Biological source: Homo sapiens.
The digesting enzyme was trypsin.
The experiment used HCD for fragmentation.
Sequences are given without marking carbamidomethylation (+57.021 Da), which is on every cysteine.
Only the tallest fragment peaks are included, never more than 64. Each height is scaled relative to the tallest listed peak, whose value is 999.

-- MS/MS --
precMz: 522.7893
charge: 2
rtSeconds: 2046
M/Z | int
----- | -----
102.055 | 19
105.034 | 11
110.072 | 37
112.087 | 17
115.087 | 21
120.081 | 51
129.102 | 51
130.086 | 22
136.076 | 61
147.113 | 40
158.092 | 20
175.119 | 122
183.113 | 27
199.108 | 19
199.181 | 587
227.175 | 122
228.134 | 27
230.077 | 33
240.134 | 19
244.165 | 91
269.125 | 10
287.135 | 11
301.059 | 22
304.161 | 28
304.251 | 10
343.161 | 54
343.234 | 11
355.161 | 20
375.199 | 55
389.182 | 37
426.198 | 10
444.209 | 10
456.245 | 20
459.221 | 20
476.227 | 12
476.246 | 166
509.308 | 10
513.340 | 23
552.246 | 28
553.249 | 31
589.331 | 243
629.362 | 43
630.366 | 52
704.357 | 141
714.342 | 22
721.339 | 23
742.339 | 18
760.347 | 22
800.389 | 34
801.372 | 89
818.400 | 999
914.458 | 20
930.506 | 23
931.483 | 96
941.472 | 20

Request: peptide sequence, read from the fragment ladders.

Precursor m/z = 522.7893, charge = 2+, neutral mass = 1043.564 Da.

y series (read from the C-terminus; start 19.018, water plus a proton):
y1 175.119: +156.101 = R
y2 304.161: +129.042 = a gap consistent with E
y3 375.199: +71.038 = A
y4 476.246: +101.047 = T
y5 589.331: +113.085 = L/I
y6 704.357: +115.026 = D
y7 818.400: +114.043 = N
y8 931.483: +113.083 = L/I
What remains between the final y ion and the whole peptide (MH+)? 113.09 = L/I

b series, read from the N-terminus, beginning at a proton (1.007):
b2 227.175: +226.168 = a gap consistent with L/I + L/I
b4 456.245: +229.070 = a mass that would fit D + N

Result: LLNDLTA[gap 129.042]R, incomplete where a mass is shown. I and L are not distinguished.

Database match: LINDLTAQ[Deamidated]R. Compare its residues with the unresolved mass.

Gap 129.042 -> Q[Deamidated] (129.043)
The whole peptide comes to 1043.561 Da, against 1043.564 measured.

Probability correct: 0.99
Matched peaks: y1 (175.119) | y2 (304.161) | y3 (375.199) | y4 (476.246) | y5 (589.331) | y6 (704.357) | y7 (818.400) | y8 (931.483) | b2 (227.175) | b4 (456.245) | y1-NH3 (158.092) | y2-NH3 (287.135) | y4-NH3 (459.221) | y7-H2O (800.389) | y7-NH3 (801.372) | y8-NH3 (914.458) | a2 (199.181) | int IN (228.134) | int ND (230.077) | int IND (343.161) | int NDLT (444.209) | immonium R-NH3 (112.087)